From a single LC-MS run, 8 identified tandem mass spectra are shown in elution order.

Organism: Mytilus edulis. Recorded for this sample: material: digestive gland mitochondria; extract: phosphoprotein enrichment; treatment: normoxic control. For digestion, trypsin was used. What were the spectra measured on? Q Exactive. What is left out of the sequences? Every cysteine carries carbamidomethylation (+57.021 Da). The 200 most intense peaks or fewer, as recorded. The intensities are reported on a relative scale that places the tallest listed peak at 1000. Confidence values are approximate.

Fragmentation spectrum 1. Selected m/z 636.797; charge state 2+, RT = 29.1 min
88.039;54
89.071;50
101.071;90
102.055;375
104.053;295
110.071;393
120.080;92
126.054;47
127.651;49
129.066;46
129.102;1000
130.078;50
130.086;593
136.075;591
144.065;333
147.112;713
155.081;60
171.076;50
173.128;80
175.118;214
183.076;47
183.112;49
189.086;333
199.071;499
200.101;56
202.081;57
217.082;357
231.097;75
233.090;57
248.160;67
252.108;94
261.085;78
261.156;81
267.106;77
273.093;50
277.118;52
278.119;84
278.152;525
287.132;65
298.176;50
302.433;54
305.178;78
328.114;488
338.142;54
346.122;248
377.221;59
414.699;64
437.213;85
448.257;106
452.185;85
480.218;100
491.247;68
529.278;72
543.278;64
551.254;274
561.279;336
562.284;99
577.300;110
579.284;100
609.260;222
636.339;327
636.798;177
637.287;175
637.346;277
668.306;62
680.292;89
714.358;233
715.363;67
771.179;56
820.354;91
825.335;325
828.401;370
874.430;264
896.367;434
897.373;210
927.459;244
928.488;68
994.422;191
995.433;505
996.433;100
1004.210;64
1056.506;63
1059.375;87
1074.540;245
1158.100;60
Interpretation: DTEVNHEAVMK (0.99)
Ions assigned: y1 = 147.112 | y2 = 278.152 | y3 = 377.221 | y4 = 448.257 | y5 = 577.300 | y6 = 714.358 | y7 = 828.401 | y7++ = 414.699 | y8 = 927.459 | y9 = 1056.506 | y10++ = 579.284 | b2 = 217.082 | b3 = 346.122 | b7 = 825.335 | b8 = 896.367 | b9 = 995.433 | y1-H2O = 129.102 | y1-NH3 = 130.086 | b2-H2O = 199.071 | b3-H2O = 328.114 | a1 = 88.039 | a2 = 189.086 | parent++ = 636.798 | internal TE = 231.097 | internal NH = 252.108 | internal HE = 267.106 | internal HEA = 338.142 | internal HEAV = 437.213 | internal NHEA = 452.185 | internal EVNH = 480.218 | Imm-E = 102.055 | Imm-M = 104.053 | Imm-H = 110.071 | y6 iso1 = 715.363 | b8 iso1 = 897.373 | b9 iso1 = 996.433

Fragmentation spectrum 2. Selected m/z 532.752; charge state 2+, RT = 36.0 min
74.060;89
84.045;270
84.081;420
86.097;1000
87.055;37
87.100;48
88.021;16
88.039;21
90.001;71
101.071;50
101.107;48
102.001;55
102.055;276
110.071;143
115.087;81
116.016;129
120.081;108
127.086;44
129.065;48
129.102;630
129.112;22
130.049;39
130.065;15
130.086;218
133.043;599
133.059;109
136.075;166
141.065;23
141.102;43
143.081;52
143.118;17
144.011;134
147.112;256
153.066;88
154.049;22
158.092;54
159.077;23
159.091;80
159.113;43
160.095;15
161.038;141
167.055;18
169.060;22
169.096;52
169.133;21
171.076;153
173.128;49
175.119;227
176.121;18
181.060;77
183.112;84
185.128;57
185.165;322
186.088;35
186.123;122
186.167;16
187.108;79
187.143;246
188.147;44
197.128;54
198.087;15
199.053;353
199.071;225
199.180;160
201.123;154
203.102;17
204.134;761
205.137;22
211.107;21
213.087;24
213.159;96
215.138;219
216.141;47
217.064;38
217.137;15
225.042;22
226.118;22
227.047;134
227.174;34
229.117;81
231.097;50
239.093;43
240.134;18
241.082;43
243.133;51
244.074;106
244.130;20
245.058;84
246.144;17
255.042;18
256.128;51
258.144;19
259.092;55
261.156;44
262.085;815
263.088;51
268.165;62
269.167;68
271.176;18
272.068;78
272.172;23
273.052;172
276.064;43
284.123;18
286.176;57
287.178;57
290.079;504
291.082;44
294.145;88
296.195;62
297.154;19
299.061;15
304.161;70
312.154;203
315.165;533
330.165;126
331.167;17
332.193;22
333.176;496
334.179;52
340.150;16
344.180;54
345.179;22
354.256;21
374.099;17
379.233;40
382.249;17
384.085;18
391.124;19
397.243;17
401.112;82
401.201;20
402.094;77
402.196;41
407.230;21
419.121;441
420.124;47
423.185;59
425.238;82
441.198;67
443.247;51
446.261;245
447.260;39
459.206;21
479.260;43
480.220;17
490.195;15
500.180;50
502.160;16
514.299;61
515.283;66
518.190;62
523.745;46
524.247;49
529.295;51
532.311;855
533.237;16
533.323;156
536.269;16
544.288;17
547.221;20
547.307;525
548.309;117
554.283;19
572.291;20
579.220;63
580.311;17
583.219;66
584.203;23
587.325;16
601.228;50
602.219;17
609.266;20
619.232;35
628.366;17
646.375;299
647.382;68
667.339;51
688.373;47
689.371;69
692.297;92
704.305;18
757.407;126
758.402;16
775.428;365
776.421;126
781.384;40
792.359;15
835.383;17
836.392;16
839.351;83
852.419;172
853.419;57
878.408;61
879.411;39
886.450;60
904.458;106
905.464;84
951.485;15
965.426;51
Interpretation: CEEVTIEGK (0.99)
Ions assigned: y1 = 147.112 | y2 = 204.134 | y3 = 333.176 | y4 = 446.261 | y5 = 547.307 | y6 = 646.375 | y8 = 904.458 | b2 = 290.079 | b3 = 419.121 | b4 = 518.190 | b5 = 619.232 | y1-H2O = 129.102 | y1-NH3 = 130.086 | y2-H2O = 186.123 | y2-NH3 = 187.108 | y3-H2O = 315.165 | y5-H2O = 529.295 | y6-H2O = 628.366 | y7-H2O = 757.407 | y8-H2O = 886.450 | b2-H2O = 272.068 | b3-H2O = 401.112 | b4-H2O = 500.180 | b5-H2O = 601.228 | a1 = 133.043 | a2 = 262.085 | a3 = 391.124 | a4 = 490.195 | parent-H2O++ = 523.745 | internal VT-CO = 173.128 | internal VT-H2O = 183.112 | internal TI-CO = 187.143 | internal TI-H2O = 197.128 | internal VT = 201.123 | internal EV-H2O = 211.107 | internal TI = 215.138 | internal EV = 229.117 | internal EE-CO = 231.097 | internal EE-H2O = 241.082 | internal IE = 243.133 | internal EE = 259.092 | internal EVT-H2O = 312.154 | internal EVT = 330.165 | internal TIE = 344.180 | internal TIEG = 401.201 | internal EVTI = 443.247 | internal EEVT = 459.206 | Imm-T = 74.060 | Imm-E-H2O = 84.045 | Imm-K-NH3 = 84.081 | Imm-L/I = 86.097 | Imm-K = 101.107 | Imm-E = 102.055 | Imm-L/I iso1 = 87.100 | internal TI-CO iso1 = 188.147 | y2 iso1 = 205.137 | internal TI iso1 = 216.141 | a2 iso1 = 263.088 | b2 iso1 = 291.082 | internal EVT iso1 = 331.167 | y3 iso1 = 334.179 | internal TIE iso1 = 345.179 | b3 iso1 = 420.124 | y4 iso1 = 447.260 | parent-H2O++ iso1 = 524.247 | y5 iso1 = 548.309 | y6 iso1 = 647.382 | y8 iso1 = 905.464

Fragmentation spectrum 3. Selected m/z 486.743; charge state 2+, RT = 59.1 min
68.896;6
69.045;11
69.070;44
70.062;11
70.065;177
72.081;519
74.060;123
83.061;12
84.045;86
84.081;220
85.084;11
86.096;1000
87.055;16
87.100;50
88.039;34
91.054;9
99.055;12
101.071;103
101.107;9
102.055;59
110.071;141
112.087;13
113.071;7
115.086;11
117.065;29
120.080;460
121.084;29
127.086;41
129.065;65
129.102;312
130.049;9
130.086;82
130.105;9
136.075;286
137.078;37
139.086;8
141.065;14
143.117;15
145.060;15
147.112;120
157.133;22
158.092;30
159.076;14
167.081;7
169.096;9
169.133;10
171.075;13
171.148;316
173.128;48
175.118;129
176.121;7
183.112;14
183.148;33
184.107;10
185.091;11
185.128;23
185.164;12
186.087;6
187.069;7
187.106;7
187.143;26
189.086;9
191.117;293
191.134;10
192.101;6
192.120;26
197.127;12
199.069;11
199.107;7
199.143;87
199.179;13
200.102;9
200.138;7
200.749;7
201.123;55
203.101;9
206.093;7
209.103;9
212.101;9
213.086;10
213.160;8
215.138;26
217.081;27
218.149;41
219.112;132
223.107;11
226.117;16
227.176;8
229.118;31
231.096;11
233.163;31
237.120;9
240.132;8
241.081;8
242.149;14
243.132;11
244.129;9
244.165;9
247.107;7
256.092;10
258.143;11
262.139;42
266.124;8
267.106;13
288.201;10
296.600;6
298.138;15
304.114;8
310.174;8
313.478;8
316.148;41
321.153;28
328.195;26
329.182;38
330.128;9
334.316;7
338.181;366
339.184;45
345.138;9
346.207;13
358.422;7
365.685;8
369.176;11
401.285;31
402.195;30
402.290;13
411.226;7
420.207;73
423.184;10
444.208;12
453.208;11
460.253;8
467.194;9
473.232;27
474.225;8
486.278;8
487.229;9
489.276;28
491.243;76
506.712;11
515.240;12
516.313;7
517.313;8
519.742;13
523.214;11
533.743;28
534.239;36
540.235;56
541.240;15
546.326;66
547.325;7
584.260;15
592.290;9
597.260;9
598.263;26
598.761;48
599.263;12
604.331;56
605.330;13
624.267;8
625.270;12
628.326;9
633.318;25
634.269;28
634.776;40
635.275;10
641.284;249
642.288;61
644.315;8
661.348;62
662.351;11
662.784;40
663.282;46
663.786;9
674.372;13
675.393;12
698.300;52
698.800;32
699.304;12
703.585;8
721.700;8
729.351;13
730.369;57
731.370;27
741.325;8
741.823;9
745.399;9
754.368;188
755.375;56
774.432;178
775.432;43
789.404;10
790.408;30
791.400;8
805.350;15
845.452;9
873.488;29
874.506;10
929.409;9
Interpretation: AFITSDYR (0.99)
Ions assigned: y1 = 175.118 | y2 = 338.181 | y3 = 453.208 | y4 = 540.235 | y5 = 641.284 | y6 = 754.368 | b2 = 219.112 | y1-NH3 = 158.092 | y2-NH3 = 321.153 | y4-NH3 = 523.214 | y5-NH3 = 624.267 | y6-NH3++ = 369.176 | a2 = 191.117 | internal TS-H2O = 171.075 | internal IT-CO = 187.143 | internal TS = 189.086 | internal IT-H2O = 197.127 | internal IT = 215.138 | internal TSD = 304.114 | Imm-T = 74.060 | Imm-L/I = 86.096 | Imm-D = 88.039 | Imm-R-NH3 = 112.087 | Imm-F = 120.080 | Imm-Y = 136.075 | Imm-L/I iso1 = 87.100 | Imm-F iso1 = 121.084 | Imm-Y iso1 = 137.078 | y1 iso1 = 176.121 | a2 iso1 = 192.120 | y2 iso1 = 339.184 | y4 iso1 = 541.240 | y5 iso1 = 642.288 | y6 iso1 = 755.375

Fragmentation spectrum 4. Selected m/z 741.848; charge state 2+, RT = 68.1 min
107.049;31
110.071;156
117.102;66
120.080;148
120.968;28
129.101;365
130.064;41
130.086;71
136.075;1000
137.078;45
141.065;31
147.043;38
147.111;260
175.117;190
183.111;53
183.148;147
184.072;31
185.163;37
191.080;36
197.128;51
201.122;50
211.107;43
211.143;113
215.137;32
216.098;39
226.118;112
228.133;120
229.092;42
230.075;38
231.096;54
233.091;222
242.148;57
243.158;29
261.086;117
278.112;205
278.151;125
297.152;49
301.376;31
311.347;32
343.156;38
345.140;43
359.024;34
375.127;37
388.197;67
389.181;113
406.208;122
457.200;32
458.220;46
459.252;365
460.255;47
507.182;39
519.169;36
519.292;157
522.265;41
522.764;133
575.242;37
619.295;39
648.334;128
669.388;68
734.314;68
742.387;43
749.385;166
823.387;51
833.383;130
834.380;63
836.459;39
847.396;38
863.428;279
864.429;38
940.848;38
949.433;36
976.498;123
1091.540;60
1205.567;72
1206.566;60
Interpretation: YNNDLNTEIQMK (0.99)
Ions assigned: y1 = 147.111 | y2 = 278.151 | y3 = 406.208 | y4 = 519.292 | y5 = 648.334 | y6 = 749.385 | y7 = 863.428 | y8 = 976.498 | y9 = 1091.540 | b2 = 278.112 | b4 = 507.182 | b6 = 734.314 | b10 = 1205.567 | y1-H2O = 129.101 | y1-NH3 = 130.086 | y3-H2O = 388.197 | y3-NH3 = 389.181 | b2-NH3 = 261.086 | b3-NH3 = 375.127 | internal NT = 216.098 | internal LN = 228.133 | internal NN = 229.092 | internal ND = 230.075 | internal TE = 231.096 | internal IQ = 242.148 | internal NTE = 345.140 | internal NNDL = 457.200 | internal LNTE = 458.220 | Imm-Y = 136.075 | Imm-Y iso1 = 137.078 | y7 iso1 = 864.429 | b10 iso1 = 1206.566

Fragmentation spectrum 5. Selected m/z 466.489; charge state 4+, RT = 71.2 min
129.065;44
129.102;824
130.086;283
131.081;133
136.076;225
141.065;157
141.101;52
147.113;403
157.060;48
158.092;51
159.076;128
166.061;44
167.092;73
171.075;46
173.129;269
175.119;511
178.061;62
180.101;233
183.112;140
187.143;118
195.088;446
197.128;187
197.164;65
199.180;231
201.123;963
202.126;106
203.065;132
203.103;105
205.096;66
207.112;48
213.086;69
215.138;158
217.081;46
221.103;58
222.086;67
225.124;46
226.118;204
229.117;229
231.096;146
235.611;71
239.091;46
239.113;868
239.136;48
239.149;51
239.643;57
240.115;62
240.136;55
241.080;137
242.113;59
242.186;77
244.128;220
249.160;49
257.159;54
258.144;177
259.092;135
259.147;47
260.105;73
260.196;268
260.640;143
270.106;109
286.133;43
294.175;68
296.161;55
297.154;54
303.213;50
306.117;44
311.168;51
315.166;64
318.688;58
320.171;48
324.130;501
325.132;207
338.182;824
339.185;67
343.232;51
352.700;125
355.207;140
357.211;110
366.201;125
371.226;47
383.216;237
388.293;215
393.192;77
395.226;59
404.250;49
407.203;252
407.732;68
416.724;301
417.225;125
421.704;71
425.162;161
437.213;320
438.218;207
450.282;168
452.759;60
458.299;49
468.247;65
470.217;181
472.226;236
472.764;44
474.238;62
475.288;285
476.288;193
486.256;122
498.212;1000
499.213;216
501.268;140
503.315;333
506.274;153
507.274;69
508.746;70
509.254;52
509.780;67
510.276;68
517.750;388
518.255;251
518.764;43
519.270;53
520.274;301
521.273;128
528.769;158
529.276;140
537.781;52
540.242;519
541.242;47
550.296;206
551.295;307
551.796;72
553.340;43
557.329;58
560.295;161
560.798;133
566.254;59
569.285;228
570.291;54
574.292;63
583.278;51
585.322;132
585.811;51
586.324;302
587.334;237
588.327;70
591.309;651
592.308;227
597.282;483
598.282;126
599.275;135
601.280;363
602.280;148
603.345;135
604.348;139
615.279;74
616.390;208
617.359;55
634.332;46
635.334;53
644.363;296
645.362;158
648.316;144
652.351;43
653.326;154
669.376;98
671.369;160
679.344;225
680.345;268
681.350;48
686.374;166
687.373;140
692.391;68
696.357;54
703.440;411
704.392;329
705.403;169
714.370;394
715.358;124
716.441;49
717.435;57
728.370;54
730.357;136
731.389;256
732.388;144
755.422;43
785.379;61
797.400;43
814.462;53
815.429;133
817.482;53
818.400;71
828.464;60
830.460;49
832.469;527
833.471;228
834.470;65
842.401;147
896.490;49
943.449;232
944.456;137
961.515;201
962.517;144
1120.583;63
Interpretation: THVCVFGTEESIDKLK (0.99)
Ions assigned: y1 = 147.113 | y2 = 260.196 | y3 = 388.293 | y4 = 503.315 | y5 = 616.390 | y6 = 703.440 | y7 = 832.469 | y8 = 961.515 | y10++ = 560.295 | y13+++ = 509.254 | b2 = 239.113 | b3 = 338.182 | b4 = 498.212 | b5 = 597.282 | y1-H2O = 129.102 | y1-NH3 = 130.086 | y7-H2O = 814.462 | y7-H2O++ = 407.732 | y10-H2O++ = 551.295 | b2-H2O = 221.103 | b3-H2O = 320.171 | b11-H2O++ = 615.279 | a4 = 470.217 | a5 = 569.285 | internal IDK = 357.211 | b3 iso1 = 339.185 | b4 iso1 = 499.213 | y10-H2O++ iso1 = 551.796 | y10++ iso1 = 560.798 | a5 iso1 = 570.291 | b5 iso1 = 598.282 | y7 iso1 = 833.471 | y7 iso2 = 834.470 | y8 iso1 = 962.517
Apparently also in the isolation window: KLEDDIISDTSGHFKR (4+, m/z 465.99): y1 = 175.119 | b2 = 242.186 | y2 = 303.213 | b3 = 371.226 | y3 = 450.282 | b4 = 486.256 | b5 = 601.280 | y5 = 644.363 | b6 = 714.370 | y6 = 731.389

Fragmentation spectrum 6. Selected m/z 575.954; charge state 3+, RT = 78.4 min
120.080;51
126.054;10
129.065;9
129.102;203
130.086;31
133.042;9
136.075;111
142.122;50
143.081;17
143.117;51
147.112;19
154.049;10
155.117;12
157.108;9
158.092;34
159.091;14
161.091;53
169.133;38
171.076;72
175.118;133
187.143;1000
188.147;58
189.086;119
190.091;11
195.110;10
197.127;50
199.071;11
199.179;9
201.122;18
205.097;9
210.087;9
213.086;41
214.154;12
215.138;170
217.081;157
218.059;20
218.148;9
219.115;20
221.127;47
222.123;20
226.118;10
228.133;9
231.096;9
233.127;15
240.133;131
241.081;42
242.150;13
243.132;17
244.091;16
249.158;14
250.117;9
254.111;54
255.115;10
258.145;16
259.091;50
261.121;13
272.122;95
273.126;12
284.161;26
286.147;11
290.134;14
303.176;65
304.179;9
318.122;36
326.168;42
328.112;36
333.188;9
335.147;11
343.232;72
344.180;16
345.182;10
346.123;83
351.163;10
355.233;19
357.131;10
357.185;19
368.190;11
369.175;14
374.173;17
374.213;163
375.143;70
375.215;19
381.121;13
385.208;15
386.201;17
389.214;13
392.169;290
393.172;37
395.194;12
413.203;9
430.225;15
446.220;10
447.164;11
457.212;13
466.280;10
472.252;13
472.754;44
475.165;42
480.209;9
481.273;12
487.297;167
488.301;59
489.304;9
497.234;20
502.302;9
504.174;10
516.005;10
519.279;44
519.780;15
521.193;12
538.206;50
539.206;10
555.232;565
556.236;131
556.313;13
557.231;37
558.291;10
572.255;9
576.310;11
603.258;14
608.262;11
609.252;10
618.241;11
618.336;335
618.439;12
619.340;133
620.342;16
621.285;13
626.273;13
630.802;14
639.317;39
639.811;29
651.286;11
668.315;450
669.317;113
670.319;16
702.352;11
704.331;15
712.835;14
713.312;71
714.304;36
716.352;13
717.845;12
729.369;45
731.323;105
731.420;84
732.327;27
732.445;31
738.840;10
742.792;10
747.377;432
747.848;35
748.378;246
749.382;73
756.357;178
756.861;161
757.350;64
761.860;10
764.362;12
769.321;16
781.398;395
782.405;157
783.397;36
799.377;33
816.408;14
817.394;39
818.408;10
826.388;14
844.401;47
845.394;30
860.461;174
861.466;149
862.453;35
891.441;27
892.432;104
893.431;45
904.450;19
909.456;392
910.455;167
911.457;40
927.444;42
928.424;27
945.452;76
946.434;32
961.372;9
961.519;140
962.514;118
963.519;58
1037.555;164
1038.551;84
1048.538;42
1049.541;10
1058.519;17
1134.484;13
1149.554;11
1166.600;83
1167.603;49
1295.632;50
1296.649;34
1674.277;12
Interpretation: TLSEEEKQLLYGCR (0.99)
Ions assigned: y1 = 175.118 | y2 = 335.147 | y3 = 392.169 | y4 = 555.232 | y5 = 668.315 | y6 = 781.398 | y7 = 909.456 | y8 = 1037.555 | y8++ = 519.279 | y9 = 1166.600 | y10 = 1295.632 | y11++ = 712.835 | y12++ = 756.357 | b2 = 215.138 | b7 = 817.394 | b8 = 945.452 | y1-H2O = 157.108 | y1-NH3 = 158.092 | y2-NH3 = 318.122 | y3-NH3 = 375.143 | y4-NH3 = 538.206 | y5-NH3 = 651.286 | y7-NH3 = 892.432 | y10-H2O++ = 639.317 | y11-NH3++ = 704.331 | y12-NH3++ = 747.848 | b2-H2O = 197.127 | b3-H2O = 284.161 | b4-H2O = 413.203 | b7-H2O = 799.377 | b8-H2O = 927.444 | b8-NH3 = 928.424 | a2 = 187.143 | internal SE-CO = 189.086 | internal SE-H2O = 199.071 | internal LS = 201.122 | internal QL-CO = 214.154 | internal SE = 217.081 | internal GC = 218.059 | internal EE-CO = 231.096 | internal EK-H2O = 240.133 | internal EE-H2O = 241.081 | internal QL = 242.150 | internal EK = 258.145 | internal EE = 259.091 | internal SEE-H2O = 328.112 | internal SEE = 346.123 | internal QLL = 355.233 | internal EKQ-H2O = 368.190 | internal YGC = 381.121 | internal EKQ = 386.201 | internal SEEE = 475.165 | Imm-C(cam) = 133.042 | Imm-Y = 136.075 | a2 iso1 = 188.147 | internal SE-CO iso1 = 190.091 | y3 iso1 = 393.172 | y8++ iso1 = 519.780 | y4-NH3 iso1 = 539.206 | y4 iso1 = 556.236 | y5 iso1 = 669.317 | y5 iso2 = 670.319 | y12++ iso1 = 756.861 | y6 iso1 = 782.405 | y7-NH3 iso1 = 893.431 | y7 iso1 = 910.455 | y7 iso2 = 911.457 | y8 iso1 = 1038.551 | y9 iso1 = 1167.603

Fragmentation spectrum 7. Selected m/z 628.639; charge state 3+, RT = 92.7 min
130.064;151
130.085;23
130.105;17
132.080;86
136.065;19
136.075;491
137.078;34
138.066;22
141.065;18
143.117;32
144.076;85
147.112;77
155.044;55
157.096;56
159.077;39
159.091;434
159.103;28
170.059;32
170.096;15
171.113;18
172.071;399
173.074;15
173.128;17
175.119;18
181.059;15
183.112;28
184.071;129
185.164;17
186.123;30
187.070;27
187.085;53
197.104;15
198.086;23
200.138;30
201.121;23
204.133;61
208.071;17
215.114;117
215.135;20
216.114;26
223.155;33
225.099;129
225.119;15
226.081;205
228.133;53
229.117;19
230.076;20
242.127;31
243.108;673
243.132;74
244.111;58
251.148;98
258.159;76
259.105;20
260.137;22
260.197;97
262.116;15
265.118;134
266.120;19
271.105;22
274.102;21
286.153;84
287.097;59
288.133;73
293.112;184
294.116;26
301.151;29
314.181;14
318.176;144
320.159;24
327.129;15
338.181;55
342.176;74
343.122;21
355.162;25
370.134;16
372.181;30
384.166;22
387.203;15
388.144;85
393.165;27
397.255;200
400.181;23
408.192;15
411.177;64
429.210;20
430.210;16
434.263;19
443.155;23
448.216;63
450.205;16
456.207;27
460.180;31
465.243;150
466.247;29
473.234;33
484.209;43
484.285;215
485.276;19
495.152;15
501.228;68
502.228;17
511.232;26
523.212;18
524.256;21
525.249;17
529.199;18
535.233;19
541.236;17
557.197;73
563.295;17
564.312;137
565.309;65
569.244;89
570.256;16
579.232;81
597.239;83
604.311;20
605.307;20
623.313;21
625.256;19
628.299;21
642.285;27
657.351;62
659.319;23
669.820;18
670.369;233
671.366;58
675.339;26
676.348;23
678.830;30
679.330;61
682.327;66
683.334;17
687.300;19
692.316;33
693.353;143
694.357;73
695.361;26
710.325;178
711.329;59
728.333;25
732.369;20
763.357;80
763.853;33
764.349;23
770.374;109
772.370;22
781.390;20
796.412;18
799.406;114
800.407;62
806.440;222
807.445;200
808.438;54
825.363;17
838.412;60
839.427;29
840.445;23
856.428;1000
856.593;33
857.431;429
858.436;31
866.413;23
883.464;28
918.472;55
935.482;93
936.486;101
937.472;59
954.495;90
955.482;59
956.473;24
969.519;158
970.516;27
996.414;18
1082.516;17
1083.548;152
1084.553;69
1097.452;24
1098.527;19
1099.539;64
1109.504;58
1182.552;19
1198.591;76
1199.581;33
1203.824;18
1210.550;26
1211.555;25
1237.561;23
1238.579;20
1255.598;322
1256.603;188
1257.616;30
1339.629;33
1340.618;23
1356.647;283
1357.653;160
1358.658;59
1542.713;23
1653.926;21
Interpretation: NGAVWTGDNIGEWSHLK (0.99)
Ions assigned: y1 = 147.112 | y2 = 260.197 | y3 = 397.255 | y4 = 484.285 | y5 = 670.369 | y6 = 799.406 | y7 = 856.428 | y8 = 969.519 | y9 = 1083.548 | y10 = 1198.591 | y11 = 1255.598 | y12 = 1356.647 | y12++ = 678.830 | y13 = 1542.713 | b2 = 172.071 | b3 = 243.108 | b4 = 342.176 | y1-NH3 = 130.085 | y6-H2O = 781.390 | y7-H2O = 838.412 | y11-NH3 = 1238.579 | y12-NH3 = 1339.629 | y12-H2O++ = 669.820 | y13-NH3++ = 763.357 | b2-NH3 = 155.044 | b3-H2O = 225.099 | b3-NH3 = 226.081 | b5-NH3 = 511.232 | a2 = 144.076 | a3 = 215.114 | a4 = 314.181 | internal TG-H2O = 141.065 | internal AV-CO = 143.117 | internal TG = 159.077 | internal AV = 171.113 | internal GE = 187.070 | internal NI-CO = 200.138 | internal HL-CO = 223.155 | internal NI = 228.133 | internal DN = 230.076 | internal HL = 251.148 | internal VW-CO = 258.159 | internal WT-CO = 260.137 | internal TGD = 274.102 | internal VW = 286.153 | internal GDN = 287.097 | internal WT = 288.133 | internal SHL = 338.181 | internal VWT = 387.203 | internal TGDN = 388.144 | internal WSH-H2O = 393.165 | internal GDNI = 400.181 | internal WSH = 411.177 | internal WTGD = 460.180 | internal WSHL = 524.256 | Imm-W = 159.091 | b2 iso1 = 173.074 | b3 iso1 = 244.111 | y13-NH3++ iso1 = 763.853 | y13-NH3++ iso2 = 764.349 | y6 iso1 = 800.407 | y7 iso1 = 857.431 | y7 iso2 = 858.436 | y8 iso1 = 970.516 | y9 iso1 = 1084.553 | y11 iso1 = 1256.603 | y11 iso2 = 1257.616 | y12 iso1 = 1357.653 | y12 iso2 = 1358.658
Apparently also in the isolation window: GVYELEVFNGK (2+, m/z 627.82): b2 = 157.096 | y2 = 204.133 | y3 = 318.176 | b3 = 320.159 | y4 = 465.243 | y5 = 564.312 | y6 = 693.353 | y7 = 806.440 | y8 = 935.482

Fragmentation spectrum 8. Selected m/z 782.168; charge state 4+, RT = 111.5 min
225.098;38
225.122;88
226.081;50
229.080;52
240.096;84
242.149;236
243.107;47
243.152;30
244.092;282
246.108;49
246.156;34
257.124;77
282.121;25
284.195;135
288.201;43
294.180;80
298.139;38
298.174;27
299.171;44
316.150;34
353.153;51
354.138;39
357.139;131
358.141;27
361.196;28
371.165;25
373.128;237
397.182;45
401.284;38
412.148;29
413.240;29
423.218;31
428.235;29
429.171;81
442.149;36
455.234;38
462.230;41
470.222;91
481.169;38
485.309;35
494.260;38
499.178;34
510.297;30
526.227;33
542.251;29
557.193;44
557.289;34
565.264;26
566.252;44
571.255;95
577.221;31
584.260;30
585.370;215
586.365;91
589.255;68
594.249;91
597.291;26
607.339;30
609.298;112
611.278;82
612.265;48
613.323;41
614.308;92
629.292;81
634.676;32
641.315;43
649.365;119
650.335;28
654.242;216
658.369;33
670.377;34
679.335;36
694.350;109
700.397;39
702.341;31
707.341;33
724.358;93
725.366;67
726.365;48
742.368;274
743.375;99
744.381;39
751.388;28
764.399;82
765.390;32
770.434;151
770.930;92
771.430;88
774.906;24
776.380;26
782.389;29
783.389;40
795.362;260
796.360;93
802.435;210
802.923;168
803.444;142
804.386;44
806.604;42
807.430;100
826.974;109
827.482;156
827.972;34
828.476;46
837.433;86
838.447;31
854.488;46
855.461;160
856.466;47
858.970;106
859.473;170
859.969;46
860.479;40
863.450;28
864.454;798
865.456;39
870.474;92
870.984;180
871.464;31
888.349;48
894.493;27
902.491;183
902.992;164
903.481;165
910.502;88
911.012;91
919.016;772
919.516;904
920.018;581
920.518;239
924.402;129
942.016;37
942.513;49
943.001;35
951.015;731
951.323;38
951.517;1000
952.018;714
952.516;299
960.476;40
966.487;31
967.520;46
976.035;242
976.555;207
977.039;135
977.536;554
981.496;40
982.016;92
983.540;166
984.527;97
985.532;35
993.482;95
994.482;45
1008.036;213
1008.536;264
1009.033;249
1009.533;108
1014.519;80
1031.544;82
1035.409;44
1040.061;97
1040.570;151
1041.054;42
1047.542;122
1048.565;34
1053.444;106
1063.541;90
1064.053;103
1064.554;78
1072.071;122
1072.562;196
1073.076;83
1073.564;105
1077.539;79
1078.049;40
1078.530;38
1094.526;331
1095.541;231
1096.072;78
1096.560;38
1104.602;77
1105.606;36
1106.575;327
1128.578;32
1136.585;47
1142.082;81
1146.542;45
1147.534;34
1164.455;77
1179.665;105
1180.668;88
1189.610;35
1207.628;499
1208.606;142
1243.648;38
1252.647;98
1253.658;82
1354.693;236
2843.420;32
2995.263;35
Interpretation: LQGQDSLLQQNPSLGFRPVPSVDM[Oxidation]TLIR (0.99)
Ions assigned: y2 = 288.201 | y3 = 401.284 | y5 = 649.365 | y6 = 764.399 | y7 = 863.450 | y9 = 1047.542 | y11 = 1243.648 | y12++ = 700.397 | y14++ = 802.435 | y15++ = 858.970 | y16++ = 902.491 | y17++ = 951.015 | y18++ = 1008.036 | y19++ = 1072.071 | b2 = 242.149 | b3 = 299.171 | b5 = 542.251 | b6 = 629.292 | b7 = 742.368 | b8 = 855.461 | b19++ = 1040.061 | y4-NH3 = 485.309 | y5-CH4SO = 585.370 | y11-CH4SO = 1179.665 | y11-H2O++ = 613.323 | y14-CH4SO++ = 770.434 | y15-CH4SO++ = 826.974 | y17-CH4SO++ = 919.016 | y17-H2O++ = 942.016 | y17-NH3++ = 942.513 | y18-CH4SO++ = 976.035 | y19-NH3++ = 1063.541 | b2-NH3 = 225.122 | b6-H2O = 611.278 | b6-NH3 = 612.265 | b7-H2O = 724.358 | b8-H2O = 837.433 | b9-NH3 = 966.487 | b10-NH3 = 1094.526 | b11-H2O = 1207.628 | b11-NH3 = 1208.606 | b18-H2O++ = 981.496 | b18-NH3++ = 982.016 | b19-NH3++ = 1031.544 | b25-NH3++ = 1354.693 | internal PVP = 294.180 | internal DSL-H2O = 298.139 | internal PSL = 298.174 | internal DSL = 316.150 | internal GFR = 361.196 | internal QQN = 371.165 | internal QGQD = 429.171 | internal PSLGFR = 658.369 | b2 iso1 = 243.152 | b7-H2O iso1 = 725.366 | b7-H2O iso2 = 726.365 | b7 iso1 = 743.375 | b7 iso2 = 744.381 | y14-CH4SO++ iso1 = 770.930 | y14-CH4SO++ iso2 = 771.430 | y15-CH4SO++ iso1 = 827.482 | b8 iso1 = 856.466 | y15++ iso1 = 859.473 | y15++ iso2 = 859.969 | y16++ iso1 = 902.992 | y17-CH4SO++ iso1 = 919.516 | y17-CH4SO++ iso2 = 920.018 | y17-CH4SO++ iso3 = 920.518 | y17++ iso1 = 951.517 | y17++ iso2 = 952.018 | y17++ iso3 = 952.516 | y18++ iso1 = 1008.536 | y18++ iso2 = 1009.033 | y18++ iso3 = 1009.533 | b19++ iso1 = 1040.570 | y11-CH4SO iso1 = 1180.668